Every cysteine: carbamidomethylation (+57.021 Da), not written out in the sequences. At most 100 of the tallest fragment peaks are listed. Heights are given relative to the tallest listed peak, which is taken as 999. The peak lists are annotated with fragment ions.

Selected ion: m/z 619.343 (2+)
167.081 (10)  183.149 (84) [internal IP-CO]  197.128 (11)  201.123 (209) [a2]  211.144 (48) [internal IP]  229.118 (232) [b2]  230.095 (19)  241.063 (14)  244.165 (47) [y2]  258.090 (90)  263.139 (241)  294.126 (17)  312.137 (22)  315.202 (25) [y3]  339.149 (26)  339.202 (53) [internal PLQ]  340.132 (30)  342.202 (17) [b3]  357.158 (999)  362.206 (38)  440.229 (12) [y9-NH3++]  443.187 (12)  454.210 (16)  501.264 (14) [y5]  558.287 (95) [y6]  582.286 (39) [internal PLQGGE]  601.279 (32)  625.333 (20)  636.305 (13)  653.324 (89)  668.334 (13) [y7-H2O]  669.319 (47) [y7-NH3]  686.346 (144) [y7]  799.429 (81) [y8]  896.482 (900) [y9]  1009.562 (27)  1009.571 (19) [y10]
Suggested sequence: DLIPLQGGEAPK
Match confidence: very high, 99%
Other possibilities: none
Molecular formula: C55H92N14O18 | Share of listed intensity explained: 55% | Backbone bonds with an ion: 8 of 11 | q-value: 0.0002 | Order taken from the database: D1-L2, G8-E9, P11-K12

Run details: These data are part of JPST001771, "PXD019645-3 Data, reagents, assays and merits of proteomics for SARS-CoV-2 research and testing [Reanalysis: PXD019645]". Experimental condition: material: cells. Digested with trypsin. Instrument | Orbitrap Fusion Lumos.